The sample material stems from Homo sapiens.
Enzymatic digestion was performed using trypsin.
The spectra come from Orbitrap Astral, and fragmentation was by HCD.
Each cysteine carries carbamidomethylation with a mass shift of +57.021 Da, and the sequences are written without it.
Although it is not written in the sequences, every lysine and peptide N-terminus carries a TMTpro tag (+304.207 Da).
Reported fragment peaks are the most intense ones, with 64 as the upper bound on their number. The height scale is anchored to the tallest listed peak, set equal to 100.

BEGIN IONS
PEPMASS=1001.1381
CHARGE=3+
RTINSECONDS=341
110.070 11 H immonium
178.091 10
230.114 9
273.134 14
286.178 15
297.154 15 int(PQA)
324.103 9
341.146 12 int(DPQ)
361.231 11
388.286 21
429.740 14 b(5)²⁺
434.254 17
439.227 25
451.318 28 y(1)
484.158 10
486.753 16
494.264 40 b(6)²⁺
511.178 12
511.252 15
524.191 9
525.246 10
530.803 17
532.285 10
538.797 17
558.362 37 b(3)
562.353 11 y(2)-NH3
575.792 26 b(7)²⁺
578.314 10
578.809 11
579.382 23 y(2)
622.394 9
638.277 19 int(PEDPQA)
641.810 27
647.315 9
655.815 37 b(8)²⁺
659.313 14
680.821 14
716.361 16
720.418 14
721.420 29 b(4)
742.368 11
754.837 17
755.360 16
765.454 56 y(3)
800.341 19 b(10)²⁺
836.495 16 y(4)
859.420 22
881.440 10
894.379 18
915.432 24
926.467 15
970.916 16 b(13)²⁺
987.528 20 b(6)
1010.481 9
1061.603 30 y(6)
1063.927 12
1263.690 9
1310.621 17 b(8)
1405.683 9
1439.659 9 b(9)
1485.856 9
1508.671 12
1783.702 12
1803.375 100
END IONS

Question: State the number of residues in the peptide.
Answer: Residues: 19.

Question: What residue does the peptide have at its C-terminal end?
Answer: Lysine, written K.

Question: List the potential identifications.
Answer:
#1 GPVYHEYCECPEDPQAWQK (0.99)

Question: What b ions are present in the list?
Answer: b3, b4, b5, b6, b7, b8, b9, b10 and b13.